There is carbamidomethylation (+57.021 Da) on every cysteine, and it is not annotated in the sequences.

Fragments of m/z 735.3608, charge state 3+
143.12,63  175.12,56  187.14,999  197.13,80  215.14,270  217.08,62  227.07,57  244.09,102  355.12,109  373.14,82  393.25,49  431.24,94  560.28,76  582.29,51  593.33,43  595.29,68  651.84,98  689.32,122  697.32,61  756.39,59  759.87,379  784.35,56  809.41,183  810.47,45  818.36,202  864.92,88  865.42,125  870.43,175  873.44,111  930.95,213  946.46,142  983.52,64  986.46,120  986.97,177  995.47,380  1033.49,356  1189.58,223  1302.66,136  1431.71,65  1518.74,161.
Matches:
#1 TLEDQVSELK(fo)SKEEEQQR (prob. 90%)
Formula: C90H150N26O38 | Monoisotopic mass: 2203.0604 Da | Share of listed intensity explained: 88% | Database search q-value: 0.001 | Residues the ladder does not order: T1-L2
Assignments:
175.12  y1
431.24  y3
560.28  y4
689.32  y5
818.36  y6
946.46  y7
1033.49  y8
1189.58  y9
595.29  y9(2+)
1302.66  y10
651.84  y10(2+)
1431.71  y11
1518.74  y12
759.87  y12(2+)
809.41  y13(2+)
873.44  y14(2+)
930.95  y15(2+)
995.47  y16(2+)
215.14  b2
864.92  y14-NH3(2+)
986.46  y16-H2O(2+)
986.97  y16-NH3(2+)
197.13  b2-H2O
187.14  a2
217.08  int. SE
244.09  int. DQ
355.12  int. EDQ-H2O
373.14  int. EDQ
865.42  y14-NH3(2+) iso1

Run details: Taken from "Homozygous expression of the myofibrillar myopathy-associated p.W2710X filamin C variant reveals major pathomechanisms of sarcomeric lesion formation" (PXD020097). The origin of the sample is Mus musculus. Sample conditions: material: soleus muscle fiber sarcoplasm, laser-microdissected; extract: tryptic digest. The peptides come from proteins digested with trypsin. The instrument used was Q Exactive.